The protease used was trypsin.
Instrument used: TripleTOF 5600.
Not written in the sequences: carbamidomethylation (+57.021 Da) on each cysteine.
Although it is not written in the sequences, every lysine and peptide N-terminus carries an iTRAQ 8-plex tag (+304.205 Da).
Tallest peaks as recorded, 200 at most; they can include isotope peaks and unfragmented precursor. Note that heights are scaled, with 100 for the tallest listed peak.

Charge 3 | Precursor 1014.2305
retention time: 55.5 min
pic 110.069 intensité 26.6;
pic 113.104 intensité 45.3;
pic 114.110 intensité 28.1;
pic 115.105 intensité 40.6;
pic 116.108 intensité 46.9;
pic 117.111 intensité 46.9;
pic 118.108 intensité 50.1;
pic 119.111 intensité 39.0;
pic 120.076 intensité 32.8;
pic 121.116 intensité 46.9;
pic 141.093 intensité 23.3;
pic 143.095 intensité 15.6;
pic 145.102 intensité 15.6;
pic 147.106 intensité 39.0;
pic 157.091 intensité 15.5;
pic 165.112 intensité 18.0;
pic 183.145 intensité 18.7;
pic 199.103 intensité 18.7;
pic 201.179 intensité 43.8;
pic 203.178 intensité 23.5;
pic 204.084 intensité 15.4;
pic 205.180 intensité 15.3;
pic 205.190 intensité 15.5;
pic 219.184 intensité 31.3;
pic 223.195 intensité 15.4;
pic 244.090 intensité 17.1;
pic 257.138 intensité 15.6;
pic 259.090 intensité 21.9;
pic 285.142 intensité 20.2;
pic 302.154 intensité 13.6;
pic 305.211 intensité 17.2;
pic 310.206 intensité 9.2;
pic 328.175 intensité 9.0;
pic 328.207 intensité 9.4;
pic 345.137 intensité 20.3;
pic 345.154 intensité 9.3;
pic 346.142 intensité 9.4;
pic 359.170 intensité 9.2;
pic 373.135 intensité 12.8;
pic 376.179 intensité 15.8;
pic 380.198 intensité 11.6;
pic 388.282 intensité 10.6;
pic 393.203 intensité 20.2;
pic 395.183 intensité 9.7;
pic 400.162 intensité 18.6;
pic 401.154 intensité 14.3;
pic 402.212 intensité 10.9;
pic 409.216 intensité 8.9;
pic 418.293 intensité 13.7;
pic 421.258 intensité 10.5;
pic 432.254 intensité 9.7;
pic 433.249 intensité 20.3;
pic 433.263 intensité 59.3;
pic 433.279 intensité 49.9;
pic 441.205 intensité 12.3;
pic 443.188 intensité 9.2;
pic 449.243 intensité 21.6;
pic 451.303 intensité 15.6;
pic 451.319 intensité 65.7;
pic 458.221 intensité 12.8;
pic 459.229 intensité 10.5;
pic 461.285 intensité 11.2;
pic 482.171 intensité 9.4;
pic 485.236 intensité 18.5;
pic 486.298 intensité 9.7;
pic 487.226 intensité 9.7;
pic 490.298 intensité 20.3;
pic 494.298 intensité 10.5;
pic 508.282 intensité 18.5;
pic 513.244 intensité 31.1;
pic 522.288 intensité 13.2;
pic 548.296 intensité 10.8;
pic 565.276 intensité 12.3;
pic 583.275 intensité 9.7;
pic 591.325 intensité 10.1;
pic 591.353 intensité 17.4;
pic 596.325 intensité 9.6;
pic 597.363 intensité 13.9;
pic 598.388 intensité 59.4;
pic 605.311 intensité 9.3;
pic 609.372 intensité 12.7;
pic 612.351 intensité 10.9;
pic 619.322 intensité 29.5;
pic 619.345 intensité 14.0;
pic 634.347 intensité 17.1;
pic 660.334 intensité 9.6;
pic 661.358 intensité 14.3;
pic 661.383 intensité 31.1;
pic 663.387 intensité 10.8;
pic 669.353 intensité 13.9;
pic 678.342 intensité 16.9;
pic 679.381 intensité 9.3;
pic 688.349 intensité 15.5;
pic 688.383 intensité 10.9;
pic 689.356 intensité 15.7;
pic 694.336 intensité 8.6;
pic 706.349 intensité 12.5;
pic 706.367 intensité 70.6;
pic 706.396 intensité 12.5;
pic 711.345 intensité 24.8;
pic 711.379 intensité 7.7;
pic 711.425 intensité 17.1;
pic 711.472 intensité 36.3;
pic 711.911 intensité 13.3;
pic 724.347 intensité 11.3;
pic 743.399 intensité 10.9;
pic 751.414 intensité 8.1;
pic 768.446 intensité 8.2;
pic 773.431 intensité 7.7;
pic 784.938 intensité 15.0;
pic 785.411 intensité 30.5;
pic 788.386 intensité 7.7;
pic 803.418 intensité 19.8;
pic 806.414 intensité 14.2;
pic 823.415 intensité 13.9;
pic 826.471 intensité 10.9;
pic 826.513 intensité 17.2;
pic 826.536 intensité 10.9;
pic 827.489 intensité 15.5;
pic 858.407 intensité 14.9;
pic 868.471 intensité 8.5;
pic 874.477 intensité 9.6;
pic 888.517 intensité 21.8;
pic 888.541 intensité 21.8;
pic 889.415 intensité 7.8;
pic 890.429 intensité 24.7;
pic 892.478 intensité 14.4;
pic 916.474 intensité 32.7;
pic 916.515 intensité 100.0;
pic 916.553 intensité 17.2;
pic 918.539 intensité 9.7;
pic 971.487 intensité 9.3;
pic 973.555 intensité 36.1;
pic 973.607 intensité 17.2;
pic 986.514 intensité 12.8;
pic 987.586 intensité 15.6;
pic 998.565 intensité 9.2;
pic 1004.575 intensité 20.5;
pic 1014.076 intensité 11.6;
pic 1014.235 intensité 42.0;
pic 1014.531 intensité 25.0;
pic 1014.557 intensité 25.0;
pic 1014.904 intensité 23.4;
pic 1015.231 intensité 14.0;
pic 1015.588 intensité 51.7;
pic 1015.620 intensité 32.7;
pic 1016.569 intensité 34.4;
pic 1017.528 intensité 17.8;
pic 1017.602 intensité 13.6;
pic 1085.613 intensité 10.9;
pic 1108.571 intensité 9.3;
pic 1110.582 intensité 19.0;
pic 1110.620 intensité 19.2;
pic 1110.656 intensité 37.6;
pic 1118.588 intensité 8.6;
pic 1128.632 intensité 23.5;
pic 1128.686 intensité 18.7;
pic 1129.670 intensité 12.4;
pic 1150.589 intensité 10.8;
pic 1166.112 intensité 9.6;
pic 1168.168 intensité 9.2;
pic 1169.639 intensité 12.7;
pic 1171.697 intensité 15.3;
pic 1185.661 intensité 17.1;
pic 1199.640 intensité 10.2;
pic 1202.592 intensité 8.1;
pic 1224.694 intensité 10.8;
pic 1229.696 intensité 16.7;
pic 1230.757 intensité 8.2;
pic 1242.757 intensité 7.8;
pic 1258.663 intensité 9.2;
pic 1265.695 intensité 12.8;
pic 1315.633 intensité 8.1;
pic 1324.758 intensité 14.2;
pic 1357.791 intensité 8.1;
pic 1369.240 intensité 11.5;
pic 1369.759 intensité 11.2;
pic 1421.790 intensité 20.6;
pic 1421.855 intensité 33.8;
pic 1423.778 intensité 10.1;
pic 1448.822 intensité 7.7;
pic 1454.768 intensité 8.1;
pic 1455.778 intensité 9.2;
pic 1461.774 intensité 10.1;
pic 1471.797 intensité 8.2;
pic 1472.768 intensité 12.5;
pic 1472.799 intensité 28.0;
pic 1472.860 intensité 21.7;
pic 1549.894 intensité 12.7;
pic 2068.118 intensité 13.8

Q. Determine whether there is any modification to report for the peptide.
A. No.

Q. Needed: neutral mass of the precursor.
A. (m/z − 1.00728) × 3 = 3039.670 Da.

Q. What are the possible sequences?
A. QGESPLVLTQDFPTLHFDIFK
Confidence in the match: 0.99

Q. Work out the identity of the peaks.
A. [(110.069, "immonium H"), (113.104, "tag reporter"), (114.110, "tag reporter"), (115.105, "tag reporter"), (116.108, "tag reporter"), (117.111, "tag reporter"), (118.108, "tag reporter"), (119.111, "tag reporter"), (121.116, "tag reporter"), (305.211, "cleaved tag"), (400.162, "HFD internal"), (433.279, "b1"), (451.319, "y1"), (490.298, "b2"), (513.244, "LHFD internal"), (598.388, "y2"), (612.351, "y7²⁺"), (619.345, "b3"), (688.349, "b4-H2O"), (706.367, "b4"), (711.345, "PTLHFD internal"), (711.472, "y3"), (784.938, "y10²⁺"), (785.411, "b5-H2O"), (803.418, "b5"), (826.513, "y4"), (916.515, "b6"), (973.555, "y5"), (998.565, "b7-NH3"), (1110.620, "y6"), (1110.656, "b8-H2O"), (1168.168, "y17²⁺"), (1229.696, "b9"), (1324.758, "y8"), (1357.791, "b10"), (1421.790, "y9"), (1454.768, "b11-H2O"), (1455.778, "b11-NH3"), (1472.799, "b11"), (2068.118, "b16")]